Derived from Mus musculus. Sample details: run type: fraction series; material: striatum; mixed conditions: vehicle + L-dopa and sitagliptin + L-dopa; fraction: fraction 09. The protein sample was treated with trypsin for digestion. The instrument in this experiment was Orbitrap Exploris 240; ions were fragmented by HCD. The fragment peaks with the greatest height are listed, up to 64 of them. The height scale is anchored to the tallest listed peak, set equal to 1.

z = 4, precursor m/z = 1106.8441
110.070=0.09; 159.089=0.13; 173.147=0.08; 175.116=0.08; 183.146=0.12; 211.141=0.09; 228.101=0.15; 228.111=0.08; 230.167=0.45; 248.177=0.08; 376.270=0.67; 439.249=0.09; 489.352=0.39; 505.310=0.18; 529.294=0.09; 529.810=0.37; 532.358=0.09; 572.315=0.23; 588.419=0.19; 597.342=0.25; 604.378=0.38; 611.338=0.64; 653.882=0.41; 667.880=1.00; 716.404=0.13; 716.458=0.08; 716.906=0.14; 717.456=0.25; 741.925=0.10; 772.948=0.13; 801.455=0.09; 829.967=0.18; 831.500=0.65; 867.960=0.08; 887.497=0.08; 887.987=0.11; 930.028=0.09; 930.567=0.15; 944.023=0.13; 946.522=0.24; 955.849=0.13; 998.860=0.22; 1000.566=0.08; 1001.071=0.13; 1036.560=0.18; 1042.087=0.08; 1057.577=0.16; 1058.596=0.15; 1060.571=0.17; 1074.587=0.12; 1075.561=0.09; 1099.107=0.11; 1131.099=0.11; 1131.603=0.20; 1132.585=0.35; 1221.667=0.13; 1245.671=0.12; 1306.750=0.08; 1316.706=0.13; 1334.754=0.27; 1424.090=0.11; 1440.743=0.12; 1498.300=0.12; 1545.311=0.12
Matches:
  [TMT6plex]-NLDK[TMT6plex]EYLPIGGLAEFC[Carbamidomethyl]K[TMT6plex]ASAELALGEN[Deamidated]NEVLK[TMT6plex] selected as M+1	moderate
  [TMT6plex]-NLDK[TMT6plex]EYLPIGGLAEFC[Carbamidomethyl]K[TMT6plex]ASAELALGENN[Deamidated]EVLK[TMT6plex] selected as M+1	very low
Measured neutral mass: 4423.347 Da (M+1 peak)
Assigned peaks, assuming the first:
110.070=0.09 <n/a>; 159.089=0.13 <n/a>; 173.147=0.08 <n/a>; 175.116=0.08 <n/a>; 183.146=0.12 <int. LP-CO>; 211.141=0.09 <int. LP>; 228.101=0.15 <n/a>; 228.111=0.08 <n/a>; 230.167=0.45 <cleaved tag>; 248.177=0.08 <n/a>; 376.270=0.67 <y1>; 439.249=0.09 <n/a>; 489.352=0.39 <y2>; 505.310=0.18 <n/a>; 529.294=0.09 <n/a>; 529.810=0.37 <b5++>; 532.358=0.09 <n/a>; 572.315=0.23 <b3>; 588.419=0.19 <y3>; 597.342=0.25 <n/a>; 604.378=0.38 <n/a>; 611.338=0.64 <b6++>; 653.882=0.41 <n/a>; 667.880=1.00 <b7++>; 716.404=0.13 <b8++>; 716.458=0.08 <n/a>; 716.906=0.14 <b8++ isotope>; 717.456=0.25 <y4>; 741.925=0.10 <n/a>; 772.948=0.13 <b9++>; 801.455=0.09 <b10++>; 829.967=0.18 <b11++>; 831.500=0.65 <y5>; 867.960=0.08 <n/a>; 887.497=0.08 <n/a>; 887.987=0.11 <n/a>; 930.028=0.09 <n/a>; 930.567=0.15 <n/a>; 944.023=0.13 <n/a>; 946.522=0.24 <y6>; 955.849=0.13 <b20+++>; 998.860=0.22 <b21+++>; 1000.566=0.08 <n/a>; 1001.071=0.13 <n/a>; 1036.560=0.18 <b22+++>; 1042.087=0.08 <n/a>; 1057.577=0.16 <n/a>; 1058.596=0.15 <n/a>; 1060.571=0.17 <n/a>; 1074.587=0.12 <n/a>; 1075.561=0.09 <y7>; 1099.107=0.11 <n/a>; 1131.099=0.11 <n/a>; 1131.603=0.20 <n/a>; 1132.585=0.35 <y8>; 1221.667=0.13 <b6>; 1245.671=0.12 <y9>; 1306.750=0.08 <a7>; 1316.706=0.13 <y10>; 1334.754=0.27 <b7>; 1424.090=0.11 <n/a>; 1440.743=0.12 <n/a>; 1498.300=0.12 <n/a>; 1545.311=0.12 <y25++>